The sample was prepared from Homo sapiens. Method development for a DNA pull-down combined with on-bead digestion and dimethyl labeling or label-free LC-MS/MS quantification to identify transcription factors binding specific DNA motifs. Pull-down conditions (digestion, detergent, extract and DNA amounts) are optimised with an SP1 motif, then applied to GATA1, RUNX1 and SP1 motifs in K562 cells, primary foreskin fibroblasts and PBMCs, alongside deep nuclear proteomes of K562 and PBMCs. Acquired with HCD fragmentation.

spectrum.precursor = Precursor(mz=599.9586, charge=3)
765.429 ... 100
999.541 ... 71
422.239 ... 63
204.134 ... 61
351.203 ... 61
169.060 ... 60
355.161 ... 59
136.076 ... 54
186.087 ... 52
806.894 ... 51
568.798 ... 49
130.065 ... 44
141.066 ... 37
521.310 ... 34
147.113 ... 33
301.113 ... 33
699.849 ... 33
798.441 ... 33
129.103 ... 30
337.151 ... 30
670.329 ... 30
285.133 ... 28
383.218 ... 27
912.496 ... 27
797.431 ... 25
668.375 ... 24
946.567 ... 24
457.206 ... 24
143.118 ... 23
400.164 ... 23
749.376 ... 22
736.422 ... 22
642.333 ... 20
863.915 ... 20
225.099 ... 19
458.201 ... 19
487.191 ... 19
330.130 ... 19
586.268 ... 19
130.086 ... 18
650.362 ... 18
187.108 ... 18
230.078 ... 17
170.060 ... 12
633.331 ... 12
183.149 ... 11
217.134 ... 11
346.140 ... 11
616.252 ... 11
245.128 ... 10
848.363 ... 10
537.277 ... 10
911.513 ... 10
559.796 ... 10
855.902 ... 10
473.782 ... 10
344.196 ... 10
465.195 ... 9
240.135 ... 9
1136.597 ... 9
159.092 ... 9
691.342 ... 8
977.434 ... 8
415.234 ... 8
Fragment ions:
- y1-H2O, 129.103
- y1-NH3, 130.086
- y1, 147.113
- b2-NH3, 169.060
- b2, 186.087
- y2-NH3, 187.108
- y2, 204.134
- internal FP-CO, 217.134
- internal HS, 225.099
- internal ND, 230.078
- internal FP, 245.128
- internal FH, 285.133
- b3, 301.113
- internal DVD, 330.130
- internal PFV, 344.196
- y3, 351.203
- y7(2+), 383.218
- internal DFH, 400.164
- internal PFVA, 415.234
- y4, 422.239
- internal DFHS, 487.191
- y5, 521.310
- y10-H2O(2+), 559.796
- y10(2+), 568.798
- y11-H2O(2+), 633.331
- y11(2+), 642.333
- y6, 668.375
- y12(2+), 699.849
- y13(2+), 749.376
- y7, 765.429
- y14(2+), 806.894
- y15(2+), 863.915
- y8, 912.496
- y10, 1136.597
Proposed peptides: {"ANDVDFHSFPFVAFGK": 0.99}
PTMs: none
Molecular formula: C86H116N20O23
Calculated mass: 1796.8522 Da
Share of listed intensity explained: 61%
Bonds covered: 14 of 15
Source protein: Carnitine O-palmitoyltransferase 1, liver isoform (CPT1A, P50416)
Protein's organism: Homo sapiens
Order taken from the database: H7-S8